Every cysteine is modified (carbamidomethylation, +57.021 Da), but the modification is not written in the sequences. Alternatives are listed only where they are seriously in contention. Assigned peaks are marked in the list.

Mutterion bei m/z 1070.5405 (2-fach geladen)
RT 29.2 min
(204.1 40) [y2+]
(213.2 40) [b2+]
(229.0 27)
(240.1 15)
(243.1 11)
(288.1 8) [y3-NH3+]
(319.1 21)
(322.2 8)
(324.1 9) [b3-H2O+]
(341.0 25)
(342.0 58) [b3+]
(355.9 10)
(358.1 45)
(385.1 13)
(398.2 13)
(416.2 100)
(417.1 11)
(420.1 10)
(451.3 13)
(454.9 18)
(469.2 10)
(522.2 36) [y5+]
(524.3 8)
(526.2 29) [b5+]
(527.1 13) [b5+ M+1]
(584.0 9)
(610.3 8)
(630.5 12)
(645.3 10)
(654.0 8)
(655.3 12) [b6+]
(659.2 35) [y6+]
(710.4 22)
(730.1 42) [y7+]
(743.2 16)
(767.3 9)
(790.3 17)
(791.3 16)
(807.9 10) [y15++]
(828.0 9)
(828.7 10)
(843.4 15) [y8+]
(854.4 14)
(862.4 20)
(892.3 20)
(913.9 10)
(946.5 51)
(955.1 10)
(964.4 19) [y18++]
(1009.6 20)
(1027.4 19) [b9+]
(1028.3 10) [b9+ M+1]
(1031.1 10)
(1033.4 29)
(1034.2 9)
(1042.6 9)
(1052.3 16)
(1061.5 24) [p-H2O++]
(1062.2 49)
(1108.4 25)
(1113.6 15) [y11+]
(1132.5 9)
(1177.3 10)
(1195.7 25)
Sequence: LVEIAEKEDAQAIAHGCTGK
ID confidence: 0.99
Modified residues: only the fixed ones; Calculated mass: 2139.0630 Da; Matched intensity: 34%; Bond coverage: 10 of 19; Organism: Bacillus subtilis; Neutral mass: 2139.066 Da

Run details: Species sampled: Bacillus subtilis subsp. subtilis NCIB 3610 = ATCC 6051 = DSM 10. Recorded for this sample: strain: NCIB 3610; material: pellicle biofilm cells; time: 32 h. The sample was digested using trypsin. Fragmentation = HCD. Fragment tolerance: 0.5 m/z.